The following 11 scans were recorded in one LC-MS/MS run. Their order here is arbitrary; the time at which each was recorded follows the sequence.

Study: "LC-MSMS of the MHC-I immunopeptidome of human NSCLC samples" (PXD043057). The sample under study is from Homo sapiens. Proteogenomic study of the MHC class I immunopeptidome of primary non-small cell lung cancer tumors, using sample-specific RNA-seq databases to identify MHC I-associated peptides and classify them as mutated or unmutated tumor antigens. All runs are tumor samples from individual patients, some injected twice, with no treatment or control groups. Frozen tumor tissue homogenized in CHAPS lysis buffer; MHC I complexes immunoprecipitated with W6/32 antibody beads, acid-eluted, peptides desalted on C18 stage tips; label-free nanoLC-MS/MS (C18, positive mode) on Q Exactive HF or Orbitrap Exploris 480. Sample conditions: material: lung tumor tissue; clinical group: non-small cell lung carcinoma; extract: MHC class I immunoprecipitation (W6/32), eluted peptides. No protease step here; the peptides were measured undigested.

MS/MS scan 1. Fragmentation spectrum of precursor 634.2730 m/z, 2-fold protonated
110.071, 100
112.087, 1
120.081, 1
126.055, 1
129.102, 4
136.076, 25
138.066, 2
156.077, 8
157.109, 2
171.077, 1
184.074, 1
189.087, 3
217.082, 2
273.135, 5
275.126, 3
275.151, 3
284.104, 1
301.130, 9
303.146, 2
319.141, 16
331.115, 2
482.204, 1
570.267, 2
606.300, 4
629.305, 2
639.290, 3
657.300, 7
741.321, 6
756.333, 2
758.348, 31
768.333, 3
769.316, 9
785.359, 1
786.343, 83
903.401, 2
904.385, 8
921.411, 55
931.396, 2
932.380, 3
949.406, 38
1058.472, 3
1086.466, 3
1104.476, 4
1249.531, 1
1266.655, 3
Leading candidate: RYYSSEYHY
Est. probability: 0.99
Peak labels: 319.141: y2; 482.204: y3; 570.267: b4; 657.300: b5; 786.343: b6; 949.406: b7; 1086.466: b8; 301.130: y2-18; 303.146: b2-17; 639.290: b5-18; 768.333: b6-18; 769.316: b6-17; 931.396: b7-18; 932.380: b7-17; 629.305: a5; 758.348: a6; 921.411: a7; 1058.472: a8; 189.087: int(SE-28); 217.082: int(SE); 110.071: Imm-H; 112.087: Imm-R-17; 136.076: Imm-Y
Retention time: 29.0 min

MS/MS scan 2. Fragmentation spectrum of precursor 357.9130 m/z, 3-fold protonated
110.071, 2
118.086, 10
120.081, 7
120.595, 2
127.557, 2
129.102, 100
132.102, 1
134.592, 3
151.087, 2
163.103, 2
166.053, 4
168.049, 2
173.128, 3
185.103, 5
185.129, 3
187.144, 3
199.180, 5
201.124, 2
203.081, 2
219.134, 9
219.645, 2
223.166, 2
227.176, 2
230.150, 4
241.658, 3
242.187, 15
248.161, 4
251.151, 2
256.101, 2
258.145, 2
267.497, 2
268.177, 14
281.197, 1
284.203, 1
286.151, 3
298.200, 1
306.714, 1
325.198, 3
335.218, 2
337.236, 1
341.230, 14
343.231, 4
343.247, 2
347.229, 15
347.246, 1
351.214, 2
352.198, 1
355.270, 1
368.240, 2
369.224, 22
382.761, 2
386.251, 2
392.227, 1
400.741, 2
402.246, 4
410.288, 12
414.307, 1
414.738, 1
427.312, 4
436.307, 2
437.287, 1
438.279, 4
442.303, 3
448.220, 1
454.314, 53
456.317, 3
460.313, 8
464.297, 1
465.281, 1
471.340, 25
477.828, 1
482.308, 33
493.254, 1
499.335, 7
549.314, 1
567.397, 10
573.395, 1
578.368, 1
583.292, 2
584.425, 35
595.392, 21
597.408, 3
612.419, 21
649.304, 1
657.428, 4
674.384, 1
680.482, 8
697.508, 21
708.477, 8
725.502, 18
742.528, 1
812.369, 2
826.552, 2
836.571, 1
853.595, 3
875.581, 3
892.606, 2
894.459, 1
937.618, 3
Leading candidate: KRTLLIKTV
Est. probability: 0.99
Peak labels: 118.086: y1; 219.134: y2; 347.229: y3; 460.313: y4; 573.395: y5; 386.251: b3; 499.335: b4; 612.419: b5; 306.714: b5^2; 725.502: b6; 853.595: b7; 477.828: b8^2; 201.124: y2-18; 442.303: y4-18; 268.177: b2-17; 134.592: b2-17^2; 368.240: b3-18; 369.224: b3-17; 482.308: b4-17; 241.658: b4-17^2; 595.392: b5-17; 298.200: b5-17^2; 708.477: b6-17; 836.571: b7-17; 937.618: b8-17; 471.340: a4; 584.425: a5; 697.508: a6; 355.270: int(LIK); 456.317: int(LIKT)
Retention time: 34.7 min

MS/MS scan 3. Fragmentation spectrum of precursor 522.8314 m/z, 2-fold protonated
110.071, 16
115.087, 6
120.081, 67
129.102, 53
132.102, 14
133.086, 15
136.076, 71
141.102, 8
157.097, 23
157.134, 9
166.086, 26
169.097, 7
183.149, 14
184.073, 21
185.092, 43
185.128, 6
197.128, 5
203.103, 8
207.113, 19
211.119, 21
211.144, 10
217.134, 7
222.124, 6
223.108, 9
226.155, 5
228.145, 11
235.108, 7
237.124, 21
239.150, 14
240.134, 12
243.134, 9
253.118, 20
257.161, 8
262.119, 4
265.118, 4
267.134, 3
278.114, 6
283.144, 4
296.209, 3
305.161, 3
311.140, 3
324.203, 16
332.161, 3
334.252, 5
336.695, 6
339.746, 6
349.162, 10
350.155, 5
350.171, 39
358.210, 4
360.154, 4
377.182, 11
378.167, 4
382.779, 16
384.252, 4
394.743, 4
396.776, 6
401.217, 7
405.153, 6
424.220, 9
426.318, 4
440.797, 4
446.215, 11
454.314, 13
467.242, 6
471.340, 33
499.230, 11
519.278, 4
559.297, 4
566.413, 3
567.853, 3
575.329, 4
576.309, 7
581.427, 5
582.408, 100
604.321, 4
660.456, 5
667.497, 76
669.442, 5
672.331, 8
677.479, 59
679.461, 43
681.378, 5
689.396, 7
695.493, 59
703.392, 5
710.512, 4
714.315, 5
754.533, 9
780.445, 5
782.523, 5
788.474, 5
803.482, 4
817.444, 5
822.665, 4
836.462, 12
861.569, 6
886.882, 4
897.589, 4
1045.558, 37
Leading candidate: ARILKLPSF
Est. probability: 0.99
Peak labels: 166.086: y1; 253.118: y2; 350.171: y3; 228.145: b2; 454.314: b4; 582.408: b5; 695.493: b6; 396.776: b7^2; 235.108: y2-18; 332.161: y3-18; 211.119: b2-17; 324.203: b3-17; 677.479: b6-18; 861.569: b8-18; 426.318: a4; 667.497: a6; 120.081: Imm-F
Retention time: 60.9 min

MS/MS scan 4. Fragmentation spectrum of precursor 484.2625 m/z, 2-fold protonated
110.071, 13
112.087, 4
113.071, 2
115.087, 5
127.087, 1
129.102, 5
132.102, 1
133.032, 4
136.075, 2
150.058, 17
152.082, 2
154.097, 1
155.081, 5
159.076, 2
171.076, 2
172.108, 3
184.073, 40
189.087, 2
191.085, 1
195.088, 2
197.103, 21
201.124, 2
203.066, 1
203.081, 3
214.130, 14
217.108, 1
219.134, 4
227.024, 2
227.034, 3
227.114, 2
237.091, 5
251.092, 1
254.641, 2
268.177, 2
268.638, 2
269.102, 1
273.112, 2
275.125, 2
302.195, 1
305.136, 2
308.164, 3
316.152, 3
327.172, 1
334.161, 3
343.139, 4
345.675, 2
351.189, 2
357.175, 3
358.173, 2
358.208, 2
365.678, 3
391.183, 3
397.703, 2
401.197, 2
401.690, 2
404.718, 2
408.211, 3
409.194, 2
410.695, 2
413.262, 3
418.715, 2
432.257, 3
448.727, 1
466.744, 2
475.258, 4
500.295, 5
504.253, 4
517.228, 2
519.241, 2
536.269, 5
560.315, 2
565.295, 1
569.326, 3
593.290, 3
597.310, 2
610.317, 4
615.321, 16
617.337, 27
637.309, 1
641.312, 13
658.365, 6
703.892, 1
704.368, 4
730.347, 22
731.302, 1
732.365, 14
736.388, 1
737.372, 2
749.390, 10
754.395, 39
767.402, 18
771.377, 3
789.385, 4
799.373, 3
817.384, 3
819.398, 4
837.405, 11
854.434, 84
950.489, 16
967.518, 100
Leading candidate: GRHGQGRSL
Est. probability: 0.99
Peak labels: 132.102: y1; 219.134: y2; 432.257: y4; 560.315: y5; 617.337: y6; 754.395: y7; 214.130: b2; 351.189: b3; 408.211: b4; 536.269: b5; 268.638: b5^2; 593.290: b6; 749.390: b7; 418.715: b8^2; 201.124: y2-18; 358.208: y3-17; 736.388: y7-18; 737.372: y7-17; 197.103: b2-17; 334.161: b3-17; 391.183: b4-17; 519.241: b5-17; 732.365: b7-17; 819.398: b8-17; 565.295: a6; 475.258: precursor-18^2; 967.518: precursor; 110.071: Imm-H; 112.087: Imm-R-17
Likely co-fragmented peptide: GRKGTDDSM/2 at m/z 483.72, with 150.058: y1; 237.091: y2; 500.295: b5; 615.321: b6; 730.347: b7; 817.384: b8
Retention time: 13.1 min

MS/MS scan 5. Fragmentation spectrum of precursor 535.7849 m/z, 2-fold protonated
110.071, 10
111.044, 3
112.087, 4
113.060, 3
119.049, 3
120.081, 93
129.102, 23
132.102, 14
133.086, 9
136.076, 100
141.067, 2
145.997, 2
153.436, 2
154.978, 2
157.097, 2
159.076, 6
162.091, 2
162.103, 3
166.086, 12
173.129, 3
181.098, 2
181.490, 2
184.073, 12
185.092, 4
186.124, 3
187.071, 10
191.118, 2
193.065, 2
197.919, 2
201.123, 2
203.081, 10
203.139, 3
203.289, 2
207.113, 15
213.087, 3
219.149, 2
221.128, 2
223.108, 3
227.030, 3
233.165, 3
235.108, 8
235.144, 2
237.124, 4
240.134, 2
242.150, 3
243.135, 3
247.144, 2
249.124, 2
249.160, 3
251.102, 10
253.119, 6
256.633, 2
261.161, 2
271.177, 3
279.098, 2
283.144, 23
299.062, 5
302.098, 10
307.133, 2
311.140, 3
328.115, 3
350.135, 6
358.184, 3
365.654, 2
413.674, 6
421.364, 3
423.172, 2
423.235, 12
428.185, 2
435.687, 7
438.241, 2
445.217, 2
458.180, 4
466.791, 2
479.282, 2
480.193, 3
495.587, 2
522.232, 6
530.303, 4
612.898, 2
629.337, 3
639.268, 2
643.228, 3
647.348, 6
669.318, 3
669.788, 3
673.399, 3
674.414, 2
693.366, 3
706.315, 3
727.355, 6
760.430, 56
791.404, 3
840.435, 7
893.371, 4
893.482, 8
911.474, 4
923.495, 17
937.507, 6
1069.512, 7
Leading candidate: FYSNRSLAL
Est. probability: 0.95
Peak labels: 132.102: y1; 203.139: y2; 673.399: y6; 760.430: y7; 923.495: y8; 311.140: b2; 271.177: y5-18^2; 283.144: a2; 173.129: int(SL-28); 201.123: int(SL); 223.108: int(YS-28); 251.102: int(YS); 358.184: int(SNR); 445.217: int(SNRS); 112.087: Imm-R-17; 120.081: Imm-F; 136.076: Imm-Y
Retention time: 50.7 min

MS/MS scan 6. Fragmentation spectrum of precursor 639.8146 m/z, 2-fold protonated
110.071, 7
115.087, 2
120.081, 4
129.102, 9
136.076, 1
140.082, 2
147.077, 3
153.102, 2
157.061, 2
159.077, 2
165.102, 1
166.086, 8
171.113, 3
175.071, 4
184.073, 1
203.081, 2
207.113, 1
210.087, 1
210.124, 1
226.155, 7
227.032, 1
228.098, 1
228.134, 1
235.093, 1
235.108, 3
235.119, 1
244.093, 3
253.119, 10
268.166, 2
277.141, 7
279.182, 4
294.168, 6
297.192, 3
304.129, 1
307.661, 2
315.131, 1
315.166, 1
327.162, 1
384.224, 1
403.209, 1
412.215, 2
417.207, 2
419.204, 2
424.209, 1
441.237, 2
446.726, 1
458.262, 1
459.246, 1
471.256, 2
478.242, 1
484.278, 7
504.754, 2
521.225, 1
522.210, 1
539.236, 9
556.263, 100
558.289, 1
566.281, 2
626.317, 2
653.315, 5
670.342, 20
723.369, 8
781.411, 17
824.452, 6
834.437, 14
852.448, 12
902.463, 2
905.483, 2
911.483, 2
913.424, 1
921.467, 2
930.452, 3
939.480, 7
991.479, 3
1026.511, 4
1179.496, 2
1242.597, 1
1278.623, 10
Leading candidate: HRFDPKASSSF
Est. probability: 0.99
Peak labels: 166.086: y1; 253.119: y2; 626.317: y6; 723.369: y7; 294.168: b2; 441.237: b3; 556.263: b4; 653.315: b5; 327.162: b5^2; 781.411: b6; 852.448: b7; 939.480: b8; 1026.511: b9; 235.108: y2-18; 277.141: b2-17; 424.209: b3-17; 539.236: b4-17; 834.437: b7-18; 921.467: b8-18; 504.754: b9-18^2; 824.452: a7; 911.483: a8; 1278.623: precursor; 147.077: int(SS-28); 157.061: int(SS-18); 159.077: int(AS); 175.071: int(SS); 226.155: int(PK); 297.192: int(PKA); 384.224: int(PKAS); 419.204: int(RFD); 471.256: int(PKASS); 558.289: int(PKASSS); 110.071: Imm-H; 120.081: Imm-F
Retention time: 29.4 min

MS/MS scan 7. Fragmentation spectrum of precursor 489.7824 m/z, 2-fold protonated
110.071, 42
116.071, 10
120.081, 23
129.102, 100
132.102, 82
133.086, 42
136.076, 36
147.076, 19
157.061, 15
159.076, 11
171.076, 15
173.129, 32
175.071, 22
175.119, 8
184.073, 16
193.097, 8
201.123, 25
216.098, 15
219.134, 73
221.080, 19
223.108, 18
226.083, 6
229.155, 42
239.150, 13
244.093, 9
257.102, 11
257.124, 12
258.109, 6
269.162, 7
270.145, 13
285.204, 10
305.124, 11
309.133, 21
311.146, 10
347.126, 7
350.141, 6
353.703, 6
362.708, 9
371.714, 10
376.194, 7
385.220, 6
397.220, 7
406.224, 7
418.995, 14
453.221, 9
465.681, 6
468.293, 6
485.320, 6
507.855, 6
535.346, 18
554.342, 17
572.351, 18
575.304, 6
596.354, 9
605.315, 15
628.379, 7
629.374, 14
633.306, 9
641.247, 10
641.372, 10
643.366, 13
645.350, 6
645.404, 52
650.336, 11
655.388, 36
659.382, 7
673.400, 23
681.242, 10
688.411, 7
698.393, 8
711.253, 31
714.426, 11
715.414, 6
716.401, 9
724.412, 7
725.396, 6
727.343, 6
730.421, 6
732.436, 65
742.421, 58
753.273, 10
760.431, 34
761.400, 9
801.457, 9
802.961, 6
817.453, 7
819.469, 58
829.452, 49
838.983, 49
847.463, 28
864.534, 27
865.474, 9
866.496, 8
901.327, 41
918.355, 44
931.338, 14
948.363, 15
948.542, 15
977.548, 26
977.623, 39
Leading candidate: KRISSTSSL
Est. probability: 0.99
Peak labels: 132.102: y1; 219.134: y2; 285.204: b2; 485.320: b4; 572.351: b5; 673.400: b6; 760.431: b7; 847.463: b8; 201.123: y2-18; 468.293: b4-17; 554.342: b5-18; 655.388: b6-18; 742.421: b7-18; 371.714: b7-18^2; 829.452: b8-18; 645.404: a6; 732.436: a7; 819.469: a8
Retention time: 21.2 min

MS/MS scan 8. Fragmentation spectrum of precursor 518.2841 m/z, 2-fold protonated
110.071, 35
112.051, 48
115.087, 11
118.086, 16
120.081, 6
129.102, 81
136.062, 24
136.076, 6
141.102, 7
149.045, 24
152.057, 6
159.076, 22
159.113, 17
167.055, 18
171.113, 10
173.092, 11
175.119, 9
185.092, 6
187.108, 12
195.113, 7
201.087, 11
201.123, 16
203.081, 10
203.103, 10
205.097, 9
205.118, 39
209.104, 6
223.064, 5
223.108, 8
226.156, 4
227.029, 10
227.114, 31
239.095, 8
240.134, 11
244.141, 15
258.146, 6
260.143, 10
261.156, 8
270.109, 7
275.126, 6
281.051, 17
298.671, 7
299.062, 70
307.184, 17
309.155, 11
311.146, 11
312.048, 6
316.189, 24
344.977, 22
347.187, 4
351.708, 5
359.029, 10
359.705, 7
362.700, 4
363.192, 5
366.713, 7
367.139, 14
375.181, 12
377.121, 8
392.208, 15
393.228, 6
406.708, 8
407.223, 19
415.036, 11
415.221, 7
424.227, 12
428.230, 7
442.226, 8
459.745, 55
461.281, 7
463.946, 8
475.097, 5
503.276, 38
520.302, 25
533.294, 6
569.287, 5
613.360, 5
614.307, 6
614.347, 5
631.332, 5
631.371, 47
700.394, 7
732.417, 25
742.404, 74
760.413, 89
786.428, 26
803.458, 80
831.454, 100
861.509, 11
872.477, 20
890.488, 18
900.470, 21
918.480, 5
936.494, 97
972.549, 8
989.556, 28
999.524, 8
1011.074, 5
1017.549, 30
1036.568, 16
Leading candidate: SRMKKEASV
Est. probability: 0.99
Peak labels: 118.086: y1; 205.118: y2; 533.294: y5; 244.141: b2; 375.181: b3; 503.276: b4; 631.371: b5; 316.189: b5^2; 760.413: b6; 831.454: b7; 918.480: b8; 459.745: b8^2; 187.108: y2-18; 258.146: y3-18; 227.114: b2-17; 613.360: b5-18; 614.347: b5-17; 307.184: b5-18^2; 742.404: b6-18; 407.223: b7-18^2; 900.470: b8-18; 347.187: a3; 732.417: a6; 803.458: a7; 890.488: a8
Retention time: 13.3 min

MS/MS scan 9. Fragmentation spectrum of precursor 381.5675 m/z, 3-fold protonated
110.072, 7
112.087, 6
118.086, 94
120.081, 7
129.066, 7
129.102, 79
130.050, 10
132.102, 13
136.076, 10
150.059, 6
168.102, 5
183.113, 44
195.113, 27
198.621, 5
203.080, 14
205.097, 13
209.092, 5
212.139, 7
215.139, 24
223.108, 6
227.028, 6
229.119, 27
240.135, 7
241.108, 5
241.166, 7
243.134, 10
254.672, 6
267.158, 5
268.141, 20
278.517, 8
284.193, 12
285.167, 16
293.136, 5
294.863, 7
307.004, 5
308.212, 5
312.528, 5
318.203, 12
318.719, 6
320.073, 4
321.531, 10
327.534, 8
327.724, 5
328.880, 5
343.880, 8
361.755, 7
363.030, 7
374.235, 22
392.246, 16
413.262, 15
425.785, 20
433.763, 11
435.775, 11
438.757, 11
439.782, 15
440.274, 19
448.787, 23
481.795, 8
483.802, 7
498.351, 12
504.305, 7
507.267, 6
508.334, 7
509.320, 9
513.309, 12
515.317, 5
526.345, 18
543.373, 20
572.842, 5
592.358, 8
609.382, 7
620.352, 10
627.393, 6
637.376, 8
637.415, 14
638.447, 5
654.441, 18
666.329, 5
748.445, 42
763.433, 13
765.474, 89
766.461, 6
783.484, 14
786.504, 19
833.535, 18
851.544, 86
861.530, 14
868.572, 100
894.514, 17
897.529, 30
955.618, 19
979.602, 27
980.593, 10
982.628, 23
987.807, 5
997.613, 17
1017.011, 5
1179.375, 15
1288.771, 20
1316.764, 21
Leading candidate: QRKLKELEV
Est. probability: 0.99
Peak labels: 118.086: y1; 285.167: b2; 413.262: b3; 526.345: b4; 654.441: b5; 327.724: b5^2; 783.484: b6; 392.246: b6^2; 448.787: b7^2; 513.309: b8^2; 229.119: y2-18; 997.613: y8-17; 267.158: b2-18; 268.141: b2-17; 198.621: b3-17^2; 508.334: b4-18; 509.320: b4-17; 254.672: b4-18^2; 637.415: b5-17; 318.719: b5-18^2; 765.474: b6-18; 766.461: b6-17; 439.782: b7-18^2; 440.274: b7-17^2; 504.305: b8-18^2; 498.351: a4; 112.087: Imm-R-17
Retention time: 31.7 min

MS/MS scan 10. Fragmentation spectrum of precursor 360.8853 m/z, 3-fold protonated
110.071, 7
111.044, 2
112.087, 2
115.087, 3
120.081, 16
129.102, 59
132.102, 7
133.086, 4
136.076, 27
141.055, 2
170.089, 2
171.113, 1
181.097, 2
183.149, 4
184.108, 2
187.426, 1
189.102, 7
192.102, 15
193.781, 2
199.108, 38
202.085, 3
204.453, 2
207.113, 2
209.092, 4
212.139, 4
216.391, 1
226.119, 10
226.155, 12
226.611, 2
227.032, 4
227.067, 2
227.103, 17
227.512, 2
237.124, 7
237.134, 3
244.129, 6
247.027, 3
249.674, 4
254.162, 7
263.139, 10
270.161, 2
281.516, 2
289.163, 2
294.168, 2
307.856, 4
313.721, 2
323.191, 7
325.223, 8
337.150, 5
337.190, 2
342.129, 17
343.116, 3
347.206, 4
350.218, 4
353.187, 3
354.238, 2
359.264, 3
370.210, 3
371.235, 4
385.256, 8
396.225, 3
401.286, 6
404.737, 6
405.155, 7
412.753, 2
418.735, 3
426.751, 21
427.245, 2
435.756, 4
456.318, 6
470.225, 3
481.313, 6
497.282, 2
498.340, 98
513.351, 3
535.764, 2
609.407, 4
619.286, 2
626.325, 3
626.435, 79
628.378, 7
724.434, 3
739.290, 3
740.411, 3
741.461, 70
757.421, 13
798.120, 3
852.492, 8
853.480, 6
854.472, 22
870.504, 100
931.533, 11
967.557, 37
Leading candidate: LPEDKPRLI
Est. probability: 0.99
Peak labels: 132.102: y1; 401.286: y3; 498.340: y4; 249.674: y4^2; 626.435: y5; 313.721: y5^2; 741.461: y6; 371.235: y6^2; 870.504: y7; 435.756: y7^2; 967.557: y8; 323.191: y8^3; 418.735: b7^2; 481.313: y4-17; 609.407: y5-17; 724.434: y6-17; 852.492: y7-18; 853.480: y7-17; 426.751: y7-18^2; 427.245: y7-17^2; 931.533: b8-18; 183.149: a2; 199.108: int(PE-28); 209.092: int(PE-18); 226.155: int(KP); 227.103: int(PE); 244.129: int(DK); 254.162: int(PR); 342.129: int(PED); 470.225: int(PEDK); 497.282: int(DKPR); 112.087: Imm-R-17
Retention time: 38.8 min

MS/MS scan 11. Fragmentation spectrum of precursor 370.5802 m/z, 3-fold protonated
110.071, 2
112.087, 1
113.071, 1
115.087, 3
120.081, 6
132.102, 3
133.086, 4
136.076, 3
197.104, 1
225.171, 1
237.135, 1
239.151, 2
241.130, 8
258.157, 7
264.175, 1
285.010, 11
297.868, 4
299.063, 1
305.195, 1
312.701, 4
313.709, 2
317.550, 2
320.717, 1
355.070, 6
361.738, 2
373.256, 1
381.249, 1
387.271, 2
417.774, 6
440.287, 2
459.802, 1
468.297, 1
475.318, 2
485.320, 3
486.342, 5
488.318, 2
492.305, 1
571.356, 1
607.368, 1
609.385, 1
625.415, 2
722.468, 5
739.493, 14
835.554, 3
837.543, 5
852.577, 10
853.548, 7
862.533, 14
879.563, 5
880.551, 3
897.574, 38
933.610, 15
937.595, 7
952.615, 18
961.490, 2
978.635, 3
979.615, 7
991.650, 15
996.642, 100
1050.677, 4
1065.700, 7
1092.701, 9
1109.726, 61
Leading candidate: TRIPRVRVL
Est. probability: 0.99
Peak labels: 132.102: y1; 387.271: y3; 486.342: y4; 739.493: y6; 852.577: y7; 258.157: b2; 468.297: b4; 312.701: b5^2; 879.563: b7; 440.287: b7^2; 978.635: b8; 625.415: y5-17; 722.468: y6-17; 361.738: y6-17^2; 835.554: y7-17; 991.650: y8-17; 241.130: b2-17; 607.368: b5-17; 862.533: b7-17; 1109.726: precursor; 112.087: Imm-R-17
Retention time: 39.7 min